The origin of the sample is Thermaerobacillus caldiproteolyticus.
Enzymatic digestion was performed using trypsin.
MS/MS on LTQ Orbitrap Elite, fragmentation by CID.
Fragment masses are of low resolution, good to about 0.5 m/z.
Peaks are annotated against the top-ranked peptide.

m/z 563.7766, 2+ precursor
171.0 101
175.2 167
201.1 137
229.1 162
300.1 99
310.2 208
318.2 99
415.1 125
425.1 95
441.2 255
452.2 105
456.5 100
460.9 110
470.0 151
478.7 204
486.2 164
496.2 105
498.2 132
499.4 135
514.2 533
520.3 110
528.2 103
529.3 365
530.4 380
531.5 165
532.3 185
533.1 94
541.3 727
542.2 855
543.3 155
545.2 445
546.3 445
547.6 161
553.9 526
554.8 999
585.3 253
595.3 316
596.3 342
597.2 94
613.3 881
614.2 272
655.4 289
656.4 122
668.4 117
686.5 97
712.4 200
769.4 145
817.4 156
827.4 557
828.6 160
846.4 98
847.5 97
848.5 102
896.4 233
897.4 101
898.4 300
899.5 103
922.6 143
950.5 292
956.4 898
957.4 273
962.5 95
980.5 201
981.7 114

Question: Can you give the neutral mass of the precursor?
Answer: That works out to 1125.539 Da: (m/z − 1.00728) × 2.

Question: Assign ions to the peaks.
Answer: [(310.2, "y2+"), (441.2, "y3+"), (542.2, "y4+"), (613.3, "y5+"), (712.4, "y6+"), (827.4, "y7+"), (956.4, "y8+"), (478.7, "y8++"), (171.0, "b2+"), (300.1, "b3+"), (415.1, "b4+"), (514.2, "b5+"), (585.3, "b6+"), (817.4, "b8+"), (980.5, "b9+"), (496.2, "b5-H2O+"), (668.4, "b7-H2O+"), (962.5, "b9-H2O+"), (554.8, "parent-H2O++"), (543.3, "y4+ isotope"), (614.2, "y5+ isotope"), (828.6, "y7+ isotope"), (957.4, "y8+ isotope")]

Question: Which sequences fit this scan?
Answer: GIEDVATMYK (99%)

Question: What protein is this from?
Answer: Catabolite control protein A (HNR31_000587, A0A7W0BXQ5), residues 81 to 90.

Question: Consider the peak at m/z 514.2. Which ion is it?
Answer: Peak at m/z 514.2, assigned b5+: the first 5 residues (GIEDV), charge 1+.

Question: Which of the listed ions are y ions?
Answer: y2, y3, y4, y5, y6, y7 and y8.